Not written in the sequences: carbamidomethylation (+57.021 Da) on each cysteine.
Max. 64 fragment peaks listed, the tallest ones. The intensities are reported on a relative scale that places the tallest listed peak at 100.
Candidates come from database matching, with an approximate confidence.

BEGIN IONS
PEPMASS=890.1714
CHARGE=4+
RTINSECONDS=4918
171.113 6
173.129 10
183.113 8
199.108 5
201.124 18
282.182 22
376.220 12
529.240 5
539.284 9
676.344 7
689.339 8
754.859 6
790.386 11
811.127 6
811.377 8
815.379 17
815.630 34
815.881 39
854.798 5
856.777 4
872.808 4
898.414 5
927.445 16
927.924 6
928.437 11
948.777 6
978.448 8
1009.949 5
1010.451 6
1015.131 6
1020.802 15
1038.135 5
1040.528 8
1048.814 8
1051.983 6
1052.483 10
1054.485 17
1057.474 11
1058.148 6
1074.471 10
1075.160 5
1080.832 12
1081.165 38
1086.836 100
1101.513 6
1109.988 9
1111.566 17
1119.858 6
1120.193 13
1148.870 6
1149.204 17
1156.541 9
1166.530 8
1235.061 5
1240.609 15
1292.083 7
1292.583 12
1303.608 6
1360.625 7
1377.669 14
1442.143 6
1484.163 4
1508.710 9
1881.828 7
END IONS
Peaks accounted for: y3 376.22 | y4 539.28 | y5 676.34 | y6 790.39 | y7 927.45 | y8 1040.53 | y9 1111.57 | y10 1240.61 | y11 1377.67 | y11^2 689.34 | y12 1508.71 | y12^2 754.86 | y15^2 927.92 | y16^2 978.45 | y17^2 1051.98 | y18^2 1101.51 | y23^3 948.78 | y25^3 1020.80 | y26^3 1054.49 | y27^3 1086.84 | y27^4 815.38 | y28^3 1119.86 | y29^3 1148.87 | b2 201.12 | b2-H2O 183.11 | b3-H2O 282.18 | a2 173.13 | internal PT-CO 171.11 | internal PT 199.11 | y27^4+i 815.63 | y27^4+2i 815.88 | y17^2+i 1052.48 | y28^3+i 1120.19 | y29^3+i 1149.20
Peptide: LSVPTSEWQRGDVFTCSVMHEALHNHYTQK, probability 99%
PTMs: only the fixed ones
Formula: C155H233N45O48S2
Calculated mass: 3556.6616 Da
Mass error: -1.4 ppm
Matched intensity: 68%
Precursor neutral mass: 3556.656 Da

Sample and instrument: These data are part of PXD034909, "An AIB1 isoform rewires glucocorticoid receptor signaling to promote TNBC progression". Organism of origin: Homo sapiens. Conditions of this sample: strain: HEK-293T; material: cells; genotype: transient overexpression of murine AIB1 exon 5 skipped isoform (AIB1∆5); time: 24 h after transfection; treatment: pull-down with anti-AIB1 antibody; extract: AIB1 immunoprecipitate. The digest was prepared with trypsin. Instrument = Orbitrap Fusion Lumos; fragmentation = HCD.